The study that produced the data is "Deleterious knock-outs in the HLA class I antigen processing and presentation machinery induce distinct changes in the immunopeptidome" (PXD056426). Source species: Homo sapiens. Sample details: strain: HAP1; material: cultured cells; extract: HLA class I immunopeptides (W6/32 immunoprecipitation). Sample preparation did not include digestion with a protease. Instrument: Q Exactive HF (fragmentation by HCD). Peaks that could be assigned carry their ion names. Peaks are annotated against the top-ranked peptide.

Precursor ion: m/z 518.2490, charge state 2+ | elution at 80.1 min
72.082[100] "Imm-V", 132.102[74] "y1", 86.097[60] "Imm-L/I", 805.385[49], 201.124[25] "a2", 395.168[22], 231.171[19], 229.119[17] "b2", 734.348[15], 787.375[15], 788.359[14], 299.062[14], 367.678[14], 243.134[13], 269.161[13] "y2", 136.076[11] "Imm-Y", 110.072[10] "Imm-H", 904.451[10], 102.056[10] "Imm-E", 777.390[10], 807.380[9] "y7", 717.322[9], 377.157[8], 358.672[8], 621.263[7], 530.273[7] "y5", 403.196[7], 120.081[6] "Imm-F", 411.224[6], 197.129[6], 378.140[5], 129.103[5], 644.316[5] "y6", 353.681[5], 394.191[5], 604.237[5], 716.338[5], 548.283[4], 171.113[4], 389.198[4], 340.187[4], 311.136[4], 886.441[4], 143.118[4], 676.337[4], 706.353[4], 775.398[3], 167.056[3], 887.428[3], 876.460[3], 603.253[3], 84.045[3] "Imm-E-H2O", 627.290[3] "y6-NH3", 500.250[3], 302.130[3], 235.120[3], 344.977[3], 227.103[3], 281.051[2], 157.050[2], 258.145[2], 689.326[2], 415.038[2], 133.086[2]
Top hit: VEYNGGFHL
ID confidence: 99%
Modifications: none
Mass error: +1.3 ppm
Intensity explained: 50%
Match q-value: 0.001
Taxon: Homo sapiens
Observed mass: 1034.483 Da